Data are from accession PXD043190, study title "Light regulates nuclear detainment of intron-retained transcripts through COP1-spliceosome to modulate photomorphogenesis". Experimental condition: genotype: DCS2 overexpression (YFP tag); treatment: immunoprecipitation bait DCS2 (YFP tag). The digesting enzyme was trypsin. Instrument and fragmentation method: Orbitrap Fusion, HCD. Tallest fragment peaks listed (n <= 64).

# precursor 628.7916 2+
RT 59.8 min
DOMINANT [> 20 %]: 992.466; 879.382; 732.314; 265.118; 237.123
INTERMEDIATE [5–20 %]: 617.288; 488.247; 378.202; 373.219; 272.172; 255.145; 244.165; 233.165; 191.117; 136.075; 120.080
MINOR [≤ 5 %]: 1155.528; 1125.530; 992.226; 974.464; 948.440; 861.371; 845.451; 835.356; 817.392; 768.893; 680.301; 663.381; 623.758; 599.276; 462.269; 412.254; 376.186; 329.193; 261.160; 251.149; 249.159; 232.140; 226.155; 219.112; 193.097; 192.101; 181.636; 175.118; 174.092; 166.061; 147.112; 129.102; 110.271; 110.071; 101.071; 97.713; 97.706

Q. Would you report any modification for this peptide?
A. No, none to report.

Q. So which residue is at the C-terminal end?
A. R, that is, arginine.

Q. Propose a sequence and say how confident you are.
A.
1. TYIFDEDTPR (prob. 0.99)

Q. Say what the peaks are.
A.
F immonium: 120.080
Y immonium: 136.075
y1: 175.118
internal-IF-CO: 233.165
a2: 237.123
y2-NH3: 255.145
internal-IF: 261.160
b2: 265.118
y2: 272.172
y3: 373.219
internal-IFD: 376.186
b3: 378.202
y4: 488.247
y5-H2O: 599.276
y5: 617.288
y6: 732.314
y7-H2O: 861.371
y7: 879.382
y8-H2O: 974.464
y8: 992.466
y9: 1155.528

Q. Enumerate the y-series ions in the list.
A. y1, y2, y3, y4, y5, y6, y7, y8 and y9.